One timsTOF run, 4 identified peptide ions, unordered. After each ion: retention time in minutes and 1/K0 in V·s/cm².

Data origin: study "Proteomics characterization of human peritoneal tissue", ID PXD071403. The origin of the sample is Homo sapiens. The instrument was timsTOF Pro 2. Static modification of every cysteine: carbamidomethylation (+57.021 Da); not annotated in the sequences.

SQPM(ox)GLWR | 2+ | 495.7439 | 25.4 min | 0.816
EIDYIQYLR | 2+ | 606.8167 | 60.9 min | 0.937
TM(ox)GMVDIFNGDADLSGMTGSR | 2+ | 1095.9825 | 68.6 min | 1.197
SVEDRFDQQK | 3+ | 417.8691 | 11.6 min | 0.715